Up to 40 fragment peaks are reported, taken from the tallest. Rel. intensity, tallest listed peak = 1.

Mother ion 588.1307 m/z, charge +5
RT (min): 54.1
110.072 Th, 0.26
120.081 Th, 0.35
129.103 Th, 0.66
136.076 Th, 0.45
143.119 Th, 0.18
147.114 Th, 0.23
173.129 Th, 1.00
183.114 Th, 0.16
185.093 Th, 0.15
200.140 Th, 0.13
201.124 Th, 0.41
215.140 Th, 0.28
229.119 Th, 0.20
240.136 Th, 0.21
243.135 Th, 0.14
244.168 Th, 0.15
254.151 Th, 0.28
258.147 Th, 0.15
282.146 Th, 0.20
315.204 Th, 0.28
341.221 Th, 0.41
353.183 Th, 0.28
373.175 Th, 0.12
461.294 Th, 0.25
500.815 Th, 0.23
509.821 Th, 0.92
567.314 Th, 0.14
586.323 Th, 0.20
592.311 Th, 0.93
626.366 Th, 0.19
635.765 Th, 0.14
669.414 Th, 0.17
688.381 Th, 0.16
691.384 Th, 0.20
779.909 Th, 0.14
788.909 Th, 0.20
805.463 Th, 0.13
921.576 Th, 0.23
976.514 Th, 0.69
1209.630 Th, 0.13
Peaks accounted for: 147.11: y1 +K, 244.17: y2 +P, 341.22: y3 +P, 921.58: y8, 461.29: y8(2+), 509.82: y9(2+) +P, 129.10: y1-H2O, 500.82: y9-H2O(2+), 282.15: b3-H2O, 353.18: b4-H2O, 240.14: internal SGL-H2O, 258.15: internal SGL, 110.07: immonium H, 136.08: immonium Y
Peptide candidates: {"EGIAVEKPIYN[Ammonia-loss]HVSGLLDPPELIKPPK": 0.30}

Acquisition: The protease here was trypsin. Fragmentation type: HCD.